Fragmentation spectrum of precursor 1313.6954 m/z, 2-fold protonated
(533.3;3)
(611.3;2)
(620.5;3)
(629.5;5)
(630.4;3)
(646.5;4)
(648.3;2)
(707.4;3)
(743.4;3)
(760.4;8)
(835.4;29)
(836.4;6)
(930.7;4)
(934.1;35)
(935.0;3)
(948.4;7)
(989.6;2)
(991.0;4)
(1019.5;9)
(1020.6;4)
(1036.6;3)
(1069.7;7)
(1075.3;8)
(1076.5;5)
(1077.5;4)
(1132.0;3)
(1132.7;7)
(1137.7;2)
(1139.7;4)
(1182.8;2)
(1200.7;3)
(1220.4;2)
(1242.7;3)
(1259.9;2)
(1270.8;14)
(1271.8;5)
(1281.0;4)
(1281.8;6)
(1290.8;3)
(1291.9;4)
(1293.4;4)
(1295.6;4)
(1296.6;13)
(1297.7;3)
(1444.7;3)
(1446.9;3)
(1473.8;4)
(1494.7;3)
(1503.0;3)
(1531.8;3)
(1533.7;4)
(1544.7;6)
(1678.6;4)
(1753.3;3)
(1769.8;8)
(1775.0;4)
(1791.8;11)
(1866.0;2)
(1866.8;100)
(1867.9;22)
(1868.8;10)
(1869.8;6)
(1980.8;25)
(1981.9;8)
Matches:
1. NFSAIINPPQAC[Nethylmaleimide]ILAIGASEDK[TMT6plex] | 99%
Modifications: N-ethylmaleimide on C12 and a TMT 6/10/11-plex tag on K22; Molecular formula: C114[13C]4H189N28[15N]O36S; Mass error: +3.3 ppm; Explained intensity: 60%; Organism: Mus musculus; Order taken from the database: N1-S3, A4-I5, P9-Q10, C12-I13, G17-A18, S19-K22
What each peak is:
  533.3 b5
  707.4 y4
  743.4 b7-NH3
  835.4 y6
  836.4 y6 isotope
  934.1 y15++
  948.4 y7
  991.0 y16++
  1019.5 y8
  1020.6 y8 isotope
  1139.7 y19++
  1473.8 y11
  1494.7 b13
  1544.7 y12
  1769.8 y14
  1791.8 b16
  1866.8 y15
  1867.9 y15 isotope
  1980.8 y16
  1981.9 y16 isotope

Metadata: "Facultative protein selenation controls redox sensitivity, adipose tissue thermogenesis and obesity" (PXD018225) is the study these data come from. The sample comes from Mus musculus. The study developed a mass spectrometric method to detect selenium incorporated into proteins in place of sulfur, focusing on thermogenic adipose tissue in mice. It examined facultative selenocysteine incorporation at cysteine sites such as UCP1 C253 and the effect of dietary selenium supplementation. Enzyme: trypsin. The spectra come from LTQ Orbitrap Velos, and fragmentation was by CID. The fragment scans are low resolution (about ±0.5 m/z).